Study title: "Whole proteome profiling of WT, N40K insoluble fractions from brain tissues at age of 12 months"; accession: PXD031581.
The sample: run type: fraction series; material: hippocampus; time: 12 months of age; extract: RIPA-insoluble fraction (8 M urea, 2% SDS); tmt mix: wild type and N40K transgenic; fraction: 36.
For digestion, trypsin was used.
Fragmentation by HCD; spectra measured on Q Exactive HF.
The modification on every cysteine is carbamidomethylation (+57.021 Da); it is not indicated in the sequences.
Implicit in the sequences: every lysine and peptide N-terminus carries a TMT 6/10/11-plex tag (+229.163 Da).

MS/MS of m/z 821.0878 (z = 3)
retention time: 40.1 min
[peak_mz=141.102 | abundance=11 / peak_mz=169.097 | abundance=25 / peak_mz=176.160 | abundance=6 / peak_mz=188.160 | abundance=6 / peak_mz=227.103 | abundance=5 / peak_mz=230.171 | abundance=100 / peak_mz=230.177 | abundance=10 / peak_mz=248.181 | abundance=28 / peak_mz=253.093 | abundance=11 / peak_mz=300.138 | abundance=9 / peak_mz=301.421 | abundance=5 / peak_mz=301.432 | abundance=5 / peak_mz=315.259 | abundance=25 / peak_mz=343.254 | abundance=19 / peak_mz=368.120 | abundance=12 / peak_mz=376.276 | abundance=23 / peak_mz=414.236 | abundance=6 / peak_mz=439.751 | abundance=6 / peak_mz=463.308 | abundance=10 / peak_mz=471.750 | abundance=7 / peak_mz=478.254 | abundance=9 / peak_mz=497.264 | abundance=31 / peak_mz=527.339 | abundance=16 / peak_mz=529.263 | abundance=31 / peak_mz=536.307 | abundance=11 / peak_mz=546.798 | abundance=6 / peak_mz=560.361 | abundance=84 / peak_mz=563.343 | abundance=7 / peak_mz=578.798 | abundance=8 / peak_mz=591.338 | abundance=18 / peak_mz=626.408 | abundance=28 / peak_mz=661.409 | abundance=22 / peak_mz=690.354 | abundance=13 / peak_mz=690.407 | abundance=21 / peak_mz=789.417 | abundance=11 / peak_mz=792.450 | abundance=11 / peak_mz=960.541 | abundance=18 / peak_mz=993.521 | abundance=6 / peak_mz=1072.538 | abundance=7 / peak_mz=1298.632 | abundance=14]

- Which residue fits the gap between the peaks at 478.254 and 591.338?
  The residue matching the gap of 113.084 is leucine or isoleucine (L/I), residue mass 113.084.

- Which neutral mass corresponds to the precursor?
  (m/z − 1.00728) × 3 = 2460.242 Da.

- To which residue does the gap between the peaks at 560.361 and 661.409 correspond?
  gap=101.048; residue=threonine (T); residue mass=101.048

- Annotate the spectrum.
  - 376.276: y1
- 463.308: y2
- 560.361: y3
- 661.409: y4
- 792.450: y5
- 960.541: y7
- 478.254: b2
- 591.338: b3
- 690.407: b4
- 414.236: b5++
- 471.750: b6++
- 529.263: b7++
- 578.798: b8++
- 527.339: b3-CH4SO
- 626.408: b4-CH4SO
- 993.521: b7-CH4SO
- 563.343: a3
- 141.102: int. PA-CO
- 169.097: int. PA
- 227.103: int. EP
- 253.093: int. HD
- 300.138: int. PAM
- 368.120: int. HDD
- 230.171: whole tag

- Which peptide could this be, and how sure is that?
  TM(ox)IVHDDVESEPAMTPSK (prob. 0.99)

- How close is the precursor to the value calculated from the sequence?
  Theoretical m/z = 821.0833, thus error = +5.4 ppm.

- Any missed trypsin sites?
  No site was missed.